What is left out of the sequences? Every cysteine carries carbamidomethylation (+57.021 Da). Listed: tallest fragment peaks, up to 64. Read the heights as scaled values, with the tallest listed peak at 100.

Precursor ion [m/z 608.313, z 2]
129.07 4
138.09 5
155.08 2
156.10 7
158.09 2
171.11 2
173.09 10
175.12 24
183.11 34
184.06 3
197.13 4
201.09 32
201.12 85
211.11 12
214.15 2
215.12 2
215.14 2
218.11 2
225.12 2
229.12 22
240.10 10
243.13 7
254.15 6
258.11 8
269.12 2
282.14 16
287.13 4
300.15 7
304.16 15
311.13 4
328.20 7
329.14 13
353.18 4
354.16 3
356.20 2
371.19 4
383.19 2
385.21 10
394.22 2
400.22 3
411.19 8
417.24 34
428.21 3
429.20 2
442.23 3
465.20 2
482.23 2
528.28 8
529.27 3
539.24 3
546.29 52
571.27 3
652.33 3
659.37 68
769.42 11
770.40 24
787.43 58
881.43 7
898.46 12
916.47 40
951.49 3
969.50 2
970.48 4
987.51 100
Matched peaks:
y8	987.51
a2	201.12
y5	659.37
y6	787.43
y4	546.29
y7	916.47
y3	417.24
internal AE	201.09
y1	175.12
y6-NH3	770.40
b2	229.12
b3-H2O	282.14
y2	304.16
internal AEQ	329.14
y7-H2O	898.46
b2-H2O	211.11
y6-H2O	769.42
y6-H2O 2+	385.21
internal AE-CO	173.09
internal EQ-H2O	240.10
internal EQ	258.11
b4-H2O	411.19
y4-H2O	528.28
internal LE	243.13
b3	300.15
internal EQL-H2O	353.18
internal AEQ-H2O	311.13
y8-NH3	970.48
internal EQL	371.19
y2-NH3	287.13
y3-NH3	400.22
b6-H2O	652.33
internal VAEQ	428.21
internal AEQL	442.23
b5-H2O	539.24
internal LE-H2O	225.12
internal LE-CO	215.14
b4	429.20
y1-NH3	158.09
y8-H2O	969.50
internal VA	171.11
y6 2+	394.22
Best match: EVAEQLELER
Confidence in the match: 99%
Other possibilities: none close
PTMs: none
Chemical formula: C51H86N14O20
Calculated monoisotopic mass: 1214.6143 Da
Organism: Homo sapiens
Residues the ladder does not order: E1-V2

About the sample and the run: Sample origin: Homo sapiens. The fragmentation method was HCD.